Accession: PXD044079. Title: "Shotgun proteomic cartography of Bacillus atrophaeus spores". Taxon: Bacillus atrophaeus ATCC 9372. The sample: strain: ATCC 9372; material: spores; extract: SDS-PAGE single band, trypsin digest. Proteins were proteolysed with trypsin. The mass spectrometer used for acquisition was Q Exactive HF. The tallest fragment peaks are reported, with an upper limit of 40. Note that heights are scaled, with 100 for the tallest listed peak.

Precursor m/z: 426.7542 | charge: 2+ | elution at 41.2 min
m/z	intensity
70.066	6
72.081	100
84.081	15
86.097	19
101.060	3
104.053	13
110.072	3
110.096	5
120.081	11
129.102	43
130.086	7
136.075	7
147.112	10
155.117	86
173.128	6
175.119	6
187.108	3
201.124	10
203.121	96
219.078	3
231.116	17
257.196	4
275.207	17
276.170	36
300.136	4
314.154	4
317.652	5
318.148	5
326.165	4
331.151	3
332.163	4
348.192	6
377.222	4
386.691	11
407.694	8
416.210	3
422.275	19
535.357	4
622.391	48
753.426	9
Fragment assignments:
72.081 → imm V
84.081 → imm K-NH3
86.097 → imm L/I
104.053 → imm M
120.081 → imm F
129.102 → y1-H2O
130.086 → y1-NH3
147.112 → y1
173.128 → internal-SI-CO
201.124 → internal-SI
203.121 → a2
219.078 → internal-MS
231.116 → b2
257.196 → y2-H2O
275.207 → y2
276.170 → internal-FK
300.136 → b3-H2O
314.154 → internal-MSI-H2O
318.148 → b3
332.163 → internal-MSI
348.192 → internal-SIF
377.222 → y6^2
422.275 → y3
535.357 → y4
622.391 → y5
753.426 → y6
Peptide: VMSIFKK - 0.99
PTMs: none
Elemental formula: C40H69N9O9S
Error: -0.1 ppm
Matched intensity: 77%
Bonds covered: 6 of 6
Protein match: Glycosyltransferase (BATR1942_14760, A0ABM5M178)
Protein positions: 317-323
Species: Bacillus atrophaeus
Neutral mass: 851.494 Da
Order not shown by the fragments: none